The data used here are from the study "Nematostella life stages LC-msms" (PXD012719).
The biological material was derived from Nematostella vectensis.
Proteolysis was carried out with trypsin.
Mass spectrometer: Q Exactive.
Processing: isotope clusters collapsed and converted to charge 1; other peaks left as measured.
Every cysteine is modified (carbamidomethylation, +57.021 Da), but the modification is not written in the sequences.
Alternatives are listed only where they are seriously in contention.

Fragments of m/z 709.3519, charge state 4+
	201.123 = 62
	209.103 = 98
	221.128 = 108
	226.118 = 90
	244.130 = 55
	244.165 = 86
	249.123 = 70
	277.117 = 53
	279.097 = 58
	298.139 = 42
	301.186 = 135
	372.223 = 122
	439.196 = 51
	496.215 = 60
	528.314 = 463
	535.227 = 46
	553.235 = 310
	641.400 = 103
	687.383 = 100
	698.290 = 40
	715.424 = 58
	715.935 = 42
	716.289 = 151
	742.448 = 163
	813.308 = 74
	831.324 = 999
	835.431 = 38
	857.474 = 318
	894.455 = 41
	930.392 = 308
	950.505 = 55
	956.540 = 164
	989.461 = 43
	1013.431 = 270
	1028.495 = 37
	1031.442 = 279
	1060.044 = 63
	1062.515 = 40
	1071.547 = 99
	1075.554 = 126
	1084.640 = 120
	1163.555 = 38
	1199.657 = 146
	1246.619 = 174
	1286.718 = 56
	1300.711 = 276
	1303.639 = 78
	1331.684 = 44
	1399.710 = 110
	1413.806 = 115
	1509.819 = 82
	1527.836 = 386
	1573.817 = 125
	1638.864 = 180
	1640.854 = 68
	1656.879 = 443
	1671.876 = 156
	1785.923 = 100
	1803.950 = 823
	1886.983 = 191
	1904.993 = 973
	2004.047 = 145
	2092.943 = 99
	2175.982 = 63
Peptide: HATEGGYDVTFENLTDKVDTLGVAGPK
Estimated probability: 99%
Calculated monoisotopic mass: 2833.3770 Da
Mass error: +0.5 ppm
Bonds covered: 22 of 26
Taxon: Nematostella vectensis
Neutral mass: 2833.378 Da
Stretches of unproven order: H1-A2, T3-E4, G22-V23, P26-K27
Identified fragments: 244.165 = y2; 301.186 = y3; 372.223 = y4; 528.314 = y6; 641.400 = y7; 742.448 = y8; 857.474 = y9; 956.540 = y10; 1084.640 = y11; 1199.657 = y12; 1300.711 = y13; 1413.806 = y14; 1527.836 = y15; 1656.879 = y16; 1803.950 = y17; 1904.993 = y18; 2004.047 = y19; 1060.044 = y20^2; 209.103 = b2; 439.196 = b4; 496.215 = b5; 553.235 = b6; 277.117 = b6^2; 831.324 = b8; 930.392 = b9; 1031.442 = b10; 989.461 = b18^2; 2092.943 = b19; 1509.819 = y15-H2O; 1638.864 = y16-H2O; 1785.923 = y17-H2O; 1886.983 = y18-H2O; 535.227 = b6-H2O; 698.290 = b7-H2O; 813.308 = b8-H2O; 1013.431 = b10-H2O; 2175.982 = b20-H2O; 201.123 = int. VT; 221.128 = int. TF-CO; 226.118 = int. AGP; 244.130 = int. DK; 249.123 = int. TF; 279.097 = int. YD